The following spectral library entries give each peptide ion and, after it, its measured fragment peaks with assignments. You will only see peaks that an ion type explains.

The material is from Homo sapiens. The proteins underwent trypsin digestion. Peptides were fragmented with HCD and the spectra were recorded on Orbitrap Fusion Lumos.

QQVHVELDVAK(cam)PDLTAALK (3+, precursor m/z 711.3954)
<pre>
1. x=239.114 y=1 "b2-H2O"
2. x=240.097 y=2 "b2-NH3"
3. x=257.124 y=3 "b2"
4. x=257.160 y=1 "int AK(cam)"
5. x=260.196 y=3 "y2"
6. x=326.172 y=1 "int PDL"
7. x=331.233 y=1 "y3"
8. x=338.181 y=2 "b3-H2O"
9. x=356.192 y=2 "b3"
10. x=414.744 y=2 "y8 2+"
11. x=475.238 y=2 "b8 2+"
12. x=507.299 y=1 "y9 2+"
13. x=515.767 y=2 "b9-H2O 2+"
14. x=569.291 y=2 "int PDLTAA"
15. x=575.291 y=1 "b5-NH3"
16. x=592.356 y=2 "y11 2+"
17. x=593.001 y=1 "y16 3+"
18. x=593.330 y=2 "y16 3+ iso1"
19. x=616.401 y=3 "y6"
20. x=643.846 y=2 "b11-H2O 2+"
21. x=644.338 y=2 "b11-NH3 2+"
22. x=705.390 y=39 "prec-H2O 3+"
23. x=705.721 y=100 "prec-NH3 3+"
24. x=750.375 y=1 "b13-NH3 2+"
25. x=770.930 y=2 "y14 2+"
26. x=820.464 y=2 "y15 2+"
27. x=820.964 y=3 "y15 2+ iso1"
28. x=828.480 y=40 "y8"
29. x=888.992 y=5 "y16 2+"
30. x=889.495 y=7 "y16 2+ iso1"
31. x=892.965 y=2 "b16-NH3 2+"
32. x=927.983 y=2 "b17-H2O 2+"
33. x=928.480 y=5 "b17-NH3 2+"
34. x=932.448 y=4 "b8-NH3"
35. x=936.991 y=2 "b17 2+"
36. x=938.527 y=6 "y17 2+"
37. x=949.468 y=2 "b8"
38. x=985.028 y=2 "b18-NH3 2+"
39. x=1013.598 y=2 "y9"
40. x=1031.514 y=3 "b9-NH3"
41. x=1048.541 y=2 "b9"
42. x=1084.630 y=2 "y10"
43. x=1101.567 y=2 "b10-H2O"
44. x=1102.552 y=5 "b10-NH3"
45. x=1119.577 y=3 "b10"
46. x=1287.671 y=2 "b11-NH3"
</pre>
Posterior probability: 90%